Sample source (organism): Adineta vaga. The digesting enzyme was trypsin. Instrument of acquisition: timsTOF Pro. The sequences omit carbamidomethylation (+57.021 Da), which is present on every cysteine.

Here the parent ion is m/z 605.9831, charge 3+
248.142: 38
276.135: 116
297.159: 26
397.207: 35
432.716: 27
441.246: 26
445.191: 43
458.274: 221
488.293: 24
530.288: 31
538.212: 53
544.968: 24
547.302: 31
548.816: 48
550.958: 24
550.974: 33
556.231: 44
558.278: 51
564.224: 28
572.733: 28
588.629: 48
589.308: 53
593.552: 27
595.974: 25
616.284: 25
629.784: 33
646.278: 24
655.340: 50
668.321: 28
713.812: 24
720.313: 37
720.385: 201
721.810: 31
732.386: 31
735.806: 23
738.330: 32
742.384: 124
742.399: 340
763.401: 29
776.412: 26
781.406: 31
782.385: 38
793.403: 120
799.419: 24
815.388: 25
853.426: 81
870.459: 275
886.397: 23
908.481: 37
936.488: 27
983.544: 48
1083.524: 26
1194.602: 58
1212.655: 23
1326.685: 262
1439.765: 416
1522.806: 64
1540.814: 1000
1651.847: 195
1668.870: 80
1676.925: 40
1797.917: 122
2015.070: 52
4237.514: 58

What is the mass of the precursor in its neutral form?
The value is 1814.927 Da, the product of (m/z − 1.00728) and 3.

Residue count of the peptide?
15 residues.

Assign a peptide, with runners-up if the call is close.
{"FQTLDDLLQHFPSVR": 0.99}

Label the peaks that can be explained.
y(4) at 458.274; y(6) +HF at 742.399; y(7) +Q at 870.459; y(8) +L at 983.544; y(9)(2+) +L at 548.816; y(11) +DD at 1326.685; y(12) +L at 1439.765; y(12)(2+) at 720.385; y(13) +T at 1540.814; y(14) +Q at 1668.870; b(2) +FQ at 276.135; b(6) at 720.313; y(4)-NH3 at 441.246; y(7)-NH3 at 853.426; y(13)-H2O at 1522.806; y(14)-NH3 at 1651.847; b(7)-H2O at 815.388; a(2) at 248.142; internal TLDD at 445.191